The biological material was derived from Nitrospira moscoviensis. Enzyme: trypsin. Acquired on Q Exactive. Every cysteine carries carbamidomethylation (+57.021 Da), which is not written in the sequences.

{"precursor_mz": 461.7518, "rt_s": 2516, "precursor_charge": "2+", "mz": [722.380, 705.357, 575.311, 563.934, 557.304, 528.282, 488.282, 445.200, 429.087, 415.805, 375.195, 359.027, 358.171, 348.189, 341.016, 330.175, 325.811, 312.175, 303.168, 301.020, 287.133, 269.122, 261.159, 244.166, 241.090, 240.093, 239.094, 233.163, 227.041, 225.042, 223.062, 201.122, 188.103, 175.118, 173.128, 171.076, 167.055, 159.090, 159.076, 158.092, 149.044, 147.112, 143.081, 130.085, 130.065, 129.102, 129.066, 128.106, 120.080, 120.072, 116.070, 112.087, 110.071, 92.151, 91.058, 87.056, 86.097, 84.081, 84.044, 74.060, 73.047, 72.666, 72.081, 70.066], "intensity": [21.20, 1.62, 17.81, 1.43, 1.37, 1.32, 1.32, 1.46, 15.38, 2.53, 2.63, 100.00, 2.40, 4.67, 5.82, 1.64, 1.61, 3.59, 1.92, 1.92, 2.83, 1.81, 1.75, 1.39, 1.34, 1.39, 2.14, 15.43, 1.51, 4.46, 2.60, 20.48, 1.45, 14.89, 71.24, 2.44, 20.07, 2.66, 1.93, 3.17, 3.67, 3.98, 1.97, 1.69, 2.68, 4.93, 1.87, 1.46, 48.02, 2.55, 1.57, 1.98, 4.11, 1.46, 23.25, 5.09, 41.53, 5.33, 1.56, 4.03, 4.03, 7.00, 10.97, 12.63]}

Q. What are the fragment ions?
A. [(175.12, "y1"), (375.20, "y3"), (575.31, "y5"), (722.38, "y6"), (201.12, "b2"), (348.19, "b3"), (158.09, "y1-NH3"), (287.13, "y2-NH3"), (358.17, "y3-NH3"), (445.20, "y4-NH3"), (557.30, "y5-H2O"), (705.36, "y6-NH3"), (173.13, "a2"), (159.08, "int(SA)"), (233.16, "int(LF-CO)"), (261.16, "int(LF)"), (84.04, "imm E-H2O"), (86.10, "imm L/I"), (112.09, "imm R-NH3"), (120.08, "imm F")]

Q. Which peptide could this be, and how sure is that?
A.
1. SLFLSAER 95%

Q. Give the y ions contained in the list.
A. y1, y3, y5 and y6.